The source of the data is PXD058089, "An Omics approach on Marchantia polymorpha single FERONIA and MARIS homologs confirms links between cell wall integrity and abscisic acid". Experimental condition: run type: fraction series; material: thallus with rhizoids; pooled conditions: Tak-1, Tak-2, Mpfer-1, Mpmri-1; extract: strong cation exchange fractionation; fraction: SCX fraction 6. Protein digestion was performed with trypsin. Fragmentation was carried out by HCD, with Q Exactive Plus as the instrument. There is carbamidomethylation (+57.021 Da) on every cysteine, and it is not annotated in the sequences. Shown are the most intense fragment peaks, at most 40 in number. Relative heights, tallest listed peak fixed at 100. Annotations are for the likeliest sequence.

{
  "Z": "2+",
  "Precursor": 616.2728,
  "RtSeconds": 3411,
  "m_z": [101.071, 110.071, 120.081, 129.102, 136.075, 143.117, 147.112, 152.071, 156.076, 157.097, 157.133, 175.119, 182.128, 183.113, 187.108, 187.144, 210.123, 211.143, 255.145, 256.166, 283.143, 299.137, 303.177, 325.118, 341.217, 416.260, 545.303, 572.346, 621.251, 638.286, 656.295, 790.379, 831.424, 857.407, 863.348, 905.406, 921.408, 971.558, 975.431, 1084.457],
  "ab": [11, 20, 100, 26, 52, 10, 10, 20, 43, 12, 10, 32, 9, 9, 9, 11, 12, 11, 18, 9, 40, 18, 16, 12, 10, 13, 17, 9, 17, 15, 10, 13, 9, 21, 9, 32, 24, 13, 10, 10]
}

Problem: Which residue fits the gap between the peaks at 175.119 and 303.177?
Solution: The step is 128.058; glutamine (Q) has residue mass 128.059 and matches it.

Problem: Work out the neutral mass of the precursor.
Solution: 1230.531 Da [(m/z − 1.00728) × 2].

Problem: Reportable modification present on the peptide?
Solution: Yes, record oxidation on M5.

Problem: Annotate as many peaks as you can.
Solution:
101.071 immonium Q
120.081 immonium F
136.075 immonium Y
175.119 y1
283.143 a2
303.177 y2
416.260 y3
545.303 y4
857.407 y7-CH4SO
921.408 y7

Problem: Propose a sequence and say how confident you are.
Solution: FYDNM[Oxidation]EIQR
Estimated confidence: 99%

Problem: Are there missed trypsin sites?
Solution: Zero.

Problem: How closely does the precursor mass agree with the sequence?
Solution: The m/z calculates to 616.2742, so the error is -2.3 ppm.